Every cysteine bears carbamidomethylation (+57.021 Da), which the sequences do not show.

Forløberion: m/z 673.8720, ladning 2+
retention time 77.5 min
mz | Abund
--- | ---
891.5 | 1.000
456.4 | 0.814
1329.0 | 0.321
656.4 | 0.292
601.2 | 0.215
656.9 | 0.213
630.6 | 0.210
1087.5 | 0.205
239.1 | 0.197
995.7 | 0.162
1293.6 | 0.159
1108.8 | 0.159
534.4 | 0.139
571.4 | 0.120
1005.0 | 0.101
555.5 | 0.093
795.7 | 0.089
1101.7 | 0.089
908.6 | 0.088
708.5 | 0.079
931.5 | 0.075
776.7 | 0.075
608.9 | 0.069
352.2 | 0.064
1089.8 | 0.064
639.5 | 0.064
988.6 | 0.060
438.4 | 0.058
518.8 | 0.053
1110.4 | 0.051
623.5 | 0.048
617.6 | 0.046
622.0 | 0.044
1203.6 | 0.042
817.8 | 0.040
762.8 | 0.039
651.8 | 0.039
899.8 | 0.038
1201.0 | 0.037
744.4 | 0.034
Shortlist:
  THLSLSHDPVIK [0.99]
PTMs: none
Molecular formula: C60H99N17O18
Theoretical neutral mass: 1345.7354 Da
Backbone bonds with an ion: 11 of 11
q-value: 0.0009
Protein match: Formate--tetrahydrofolate ligase (fhs, A0A975GHH4)
Location: 519-530
Protein's organism: Desulfonema limicola
Precursor neutral mass: 1345.729 Da
Order taken from the database: none
Marked peaks: {"239.1": "b2", "352.2": "b3", "438.4": "y4-H2O", "456.4": "y4", "534.4": "b5-H2O", "571.4": "y5", "601.2": "b11++", "623.5": "y11++", "639.5": "b6", "708.5": "y6", "776.7": "b7", "795.7": "y7", "891.5": "b8", "908.6": "y8", "988.6": "b9", "995.7": "y9", "1087.5": "b10", "1108.8": "y10"}

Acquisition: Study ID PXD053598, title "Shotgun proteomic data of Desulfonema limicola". The sample is from Desulfonema limicola str. Jadebusen. Proteogenomic study of substrate-dependent catabolic and regulatory networks in the sulfate-reducing family Desulfobacteraceae. This dataset covers shotgun proteomes (soluble fraction) of Desulfonema limicola grown anaerobically with different organic substrates, here butyrate and a fatty acid mix, in biological replicates. Conditions of this sample: strain: Jadebusen; material: cells; extract: whole-cell urea/thiourea lysate, tryptic in-solution digest (shotgun). Protease: trypsin. For these measurements the instrument was Bruker Daltonics amaZon series. Fragment masses are of low resolution, good to about 0.5 m/z.